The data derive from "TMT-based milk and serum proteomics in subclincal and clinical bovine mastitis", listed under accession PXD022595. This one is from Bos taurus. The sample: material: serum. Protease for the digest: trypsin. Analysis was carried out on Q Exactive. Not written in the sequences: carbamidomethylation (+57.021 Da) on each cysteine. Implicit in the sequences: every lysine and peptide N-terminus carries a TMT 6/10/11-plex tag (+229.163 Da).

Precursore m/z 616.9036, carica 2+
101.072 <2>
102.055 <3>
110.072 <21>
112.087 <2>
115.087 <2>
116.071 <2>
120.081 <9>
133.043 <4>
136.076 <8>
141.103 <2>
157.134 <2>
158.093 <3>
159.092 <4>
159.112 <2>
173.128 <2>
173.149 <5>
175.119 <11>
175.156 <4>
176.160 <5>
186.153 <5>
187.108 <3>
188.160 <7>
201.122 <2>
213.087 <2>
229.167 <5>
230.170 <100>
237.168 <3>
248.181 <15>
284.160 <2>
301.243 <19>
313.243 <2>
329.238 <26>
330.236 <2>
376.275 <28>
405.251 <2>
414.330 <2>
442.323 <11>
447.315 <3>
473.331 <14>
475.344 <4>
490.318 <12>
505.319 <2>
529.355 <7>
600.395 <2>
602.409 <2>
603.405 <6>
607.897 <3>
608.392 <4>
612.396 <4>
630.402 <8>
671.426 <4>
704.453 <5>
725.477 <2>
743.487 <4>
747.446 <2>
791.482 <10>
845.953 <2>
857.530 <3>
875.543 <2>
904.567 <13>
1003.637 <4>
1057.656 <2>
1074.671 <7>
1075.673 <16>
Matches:
1) VLSTINK: 99%
Modified residues: only the fixed ones
Molecular formula: C50[13C]8H103N11[15N]2O15
Monoisotopic mass: 1231.7906 Da
Precursor mass error: +1.7 ppm
Matched intensity: 57%
Backbone bonds with an ion: 6 of 6
Precursor neutral mass: 1231.793 Da
Stretches of unproven order: none
Assignments: 230.170 = cleaved tag; 301.243 = a1; 329.238 = b1; 376.275 = y1; 414.330 = a2; 442.323 = b2; 490.318 = y2; 529.355 = b3; 602.409 = a4; 603.405 = y3; 607.897 = precursor-H2O++; 608.392 = precursor-NH3++; 612.396 = b4-H2O; 630.402 = b4; 704.453 = y4; 725.477 = b5-H2O; 743.487 = b5; 791.482 = y5; 857.530 = b6; 904.567 = y6